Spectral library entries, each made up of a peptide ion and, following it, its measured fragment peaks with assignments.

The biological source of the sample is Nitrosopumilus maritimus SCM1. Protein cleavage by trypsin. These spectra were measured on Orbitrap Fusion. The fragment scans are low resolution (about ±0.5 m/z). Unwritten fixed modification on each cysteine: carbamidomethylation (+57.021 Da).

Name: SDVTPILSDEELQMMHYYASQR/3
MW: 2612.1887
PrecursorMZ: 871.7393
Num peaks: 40
183.2 22
201.1 15
211.1 16
302.2 24 b3
385.2 16 b4-18
403.2 28 b4
456.3 28
579.3 14
624.4 16 y5
726.5 17 b7
737.9 46 y18^3+
738.3 21
783.5 20
787.4 14 y6
788.5 17
855.5 13
866.1 16 parent-18^3+
924.5 15 y7
944.5 41 y15^2+
945.0 39
945.5 31
1001.0 26 y16^2+
1001.5 42
1002.0 34
1055.1 29
1055.5 39 y8
1056.1 15
1056.5 21
1057.6 15
1106.1 71 y18^2+
1106.6 100
1107.1 72
1156.6 24
1157.1 15
1186.6 19 y9 or b11
1191.1 18
1191.7 17
1314.6 15 y10
1364.8 27
1365.7 18
Match confidence: 99%

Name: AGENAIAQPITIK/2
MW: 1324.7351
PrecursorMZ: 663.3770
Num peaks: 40
129.1 12 b2
173.2 11
187.1 27
244.2 13
258.2 16 b3
260.2 13 y2
272.2 11
286.2 44
346.2 13
361.3 15 y3
372.2 14 b4
385.2 29
398.2 11
409.3 23
425.3 12 b5-18
426.2 25 b5-17
443.2 29 b5
445.3 12
511.3 23
520.9 15
571.4 50 y5
572.4 15 y5 isotope
621.4 13
658.4 18
682.4 18
699.5 14 y6
757.5 24
770.5 100 y7
771.5 42 y7 isotope
828.5 68
829.5 22
880.4 11
883.6 59 y8
884.6 28 y8 isotope
941.6 50
942.6 22
954.6 23 y9
955.6 13 y9 isotope
1040.7 19
1068.7 13 y10
Match confidence: 99%

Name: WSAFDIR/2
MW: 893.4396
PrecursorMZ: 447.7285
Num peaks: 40
120.1 14 F immonium
129.1 8
130.1 30
132.1 16
147.2 6
156.1 6
158.1 4 y1-17
159.1 64
160.1 9
170.1 28
171.1 4
175.2 16 y1
199.2 5
201.2 5
228.2 5
229.1 8
239.2 5
246.2 5 a2
256.2 5 b2-18
257.1 12 b2-17
271.2 5 y2-17
273.2 9
274.1 6 b2
288.2 100 y2
289.3 11
300.1 10
317.3 7 a3
328.2 4 b3-17
334.2 5
343.0 6
361.0 8
403.3 10 y3
430.3 15
550.3 15 y4
593.5 14
621.4 32 y5
622.4 9 y5 isotope
708.4 45 y6
709.4 19 y6 isotope
763.4 5
Match confidence: 99%